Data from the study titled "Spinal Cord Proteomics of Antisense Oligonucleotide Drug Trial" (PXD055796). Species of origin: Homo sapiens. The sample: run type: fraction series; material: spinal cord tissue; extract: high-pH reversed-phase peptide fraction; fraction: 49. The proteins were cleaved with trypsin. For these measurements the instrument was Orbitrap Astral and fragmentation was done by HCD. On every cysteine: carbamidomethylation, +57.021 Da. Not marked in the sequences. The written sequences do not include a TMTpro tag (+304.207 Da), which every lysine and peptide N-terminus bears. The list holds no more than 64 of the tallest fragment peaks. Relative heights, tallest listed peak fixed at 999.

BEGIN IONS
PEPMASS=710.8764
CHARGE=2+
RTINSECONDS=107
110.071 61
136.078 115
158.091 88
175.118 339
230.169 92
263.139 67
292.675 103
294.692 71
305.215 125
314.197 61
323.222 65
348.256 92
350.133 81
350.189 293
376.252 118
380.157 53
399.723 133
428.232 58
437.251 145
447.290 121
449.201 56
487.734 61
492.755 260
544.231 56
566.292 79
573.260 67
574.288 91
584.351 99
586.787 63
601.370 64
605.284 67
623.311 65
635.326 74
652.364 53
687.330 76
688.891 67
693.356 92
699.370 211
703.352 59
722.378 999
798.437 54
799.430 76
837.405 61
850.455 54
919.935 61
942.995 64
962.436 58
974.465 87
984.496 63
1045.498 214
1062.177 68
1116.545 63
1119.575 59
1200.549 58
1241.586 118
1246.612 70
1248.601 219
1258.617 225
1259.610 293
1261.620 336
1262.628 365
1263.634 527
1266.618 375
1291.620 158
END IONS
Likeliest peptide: AAHDVGEYVR - 99%
Modifications: only the fixed ones
Elemental formula: C56[13C]7H98N16[15N]2O19
Calculated mass: 1419.7431 Da
Bonds covered: 9 of 9
Protein's organism: Homo sapiens
Order not fixed by the main ion series: none
Peak identities: 110.07 imm H, 136.08 imm Y, 158.09 y1-17, 175.12 y1, 263.14 YV internal, 305.22 intact tag, 348.26 a1, 350.13 GEY internal, 376.25 b1, 399.72 b5(2+), 428.23 b6(2+), 437.25 y3, 447.29 b2, 449.20 VGEY internal, 487.73 y8(2+), 492.76 b7(2+), 566.29 y4, 574.29 b8(2+), 584.35 b3, 623.31 y5, 699.37 b4, 722.38 y6, 798.44 b5, 837.41 y7, 974.47 y8, 984.50 b7, 1045.50 y9